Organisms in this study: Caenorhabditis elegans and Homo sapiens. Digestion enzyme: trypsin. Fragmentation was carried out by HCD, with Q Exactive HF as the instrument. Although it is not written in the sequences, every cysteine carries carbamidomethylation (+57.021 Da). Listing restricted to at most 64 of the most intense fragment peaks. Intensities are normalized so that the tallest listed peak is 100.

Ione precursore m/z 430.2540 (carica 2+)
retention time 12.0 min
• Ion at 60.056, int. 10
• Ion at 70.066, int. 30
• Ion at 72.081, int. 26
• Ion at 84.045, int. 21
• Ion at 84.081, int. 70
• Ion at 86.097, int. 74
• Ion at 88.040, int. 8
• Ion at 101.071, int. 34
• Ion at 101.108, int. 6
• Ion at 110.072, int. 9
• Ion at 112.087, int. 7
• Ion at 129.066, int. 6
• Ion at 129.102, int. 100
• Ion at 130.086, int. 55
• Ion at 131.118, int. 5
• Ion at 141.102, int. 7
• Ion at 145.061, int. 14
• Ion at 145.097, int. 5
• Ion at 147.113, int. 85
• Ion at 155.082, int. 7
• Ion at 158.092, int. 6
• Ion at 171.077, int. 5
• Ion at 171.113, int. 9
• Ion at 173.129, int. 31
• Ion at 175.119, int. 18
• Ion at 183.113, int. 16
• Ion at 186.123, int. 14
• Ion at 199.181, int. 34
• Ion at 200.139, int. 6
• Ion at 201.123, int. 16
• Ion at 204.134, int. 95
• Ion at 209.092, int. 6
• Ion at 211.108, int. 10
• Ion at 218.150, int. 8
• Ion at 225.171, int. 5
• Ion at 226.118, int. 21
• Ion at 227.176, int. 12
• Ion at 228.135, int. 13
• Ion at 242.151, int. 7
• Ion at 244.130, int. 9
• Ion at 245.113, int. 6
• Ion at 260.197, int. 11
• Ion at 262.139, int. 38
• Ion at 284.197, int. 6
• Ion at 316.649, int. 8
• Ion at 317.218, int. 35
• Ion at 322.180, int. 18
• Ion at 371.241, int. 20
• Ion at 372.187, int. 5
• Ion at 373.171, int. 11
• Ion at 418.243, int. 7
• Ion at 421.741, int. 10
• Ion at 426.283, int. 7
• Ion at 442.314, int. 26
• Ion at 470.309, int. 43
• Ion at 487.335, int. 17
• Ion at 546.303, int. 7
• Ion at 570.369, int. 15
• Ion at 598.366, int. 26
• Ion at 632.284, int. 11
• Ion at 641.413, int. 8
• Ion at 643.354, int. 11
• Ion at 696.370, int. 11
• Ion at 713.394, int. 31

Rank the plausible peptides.
RLTVQDK
Confidence: secure
Not ruled out: none in contention

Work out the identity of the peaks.
immonium V = 72.081; immonium Q-NH3 = 84.045; immonium K-NH3 = 84.081; immonium L/I = 86.097; immonium D = 88.040; immonium Q = 101.071; immonium K = 101.108; immonium R-NH3 = 112.087; y1-H2O = 129.102; y1-NH3 = 130.086; y1 = 147.113; y2-H2O = 244.130; y2-NH3 = 245.113; y2 = 262.139; b3 = 371.241; y3-H2O = 372.187; y3-NH3 = 373.171; p-NH3^2+ = 421.741; a4 = 442.314; b4 = 470.309; a5 = 570.369; b5 = 598.366; b6-NH3 = 696.370; b6 = 713.394

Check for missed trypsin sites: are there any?
1: after R1.

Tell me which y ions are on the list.
y1 and y2.

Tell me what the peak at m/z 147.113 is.
m/z 147.113, ion y1, the last residue (K), charge 1+.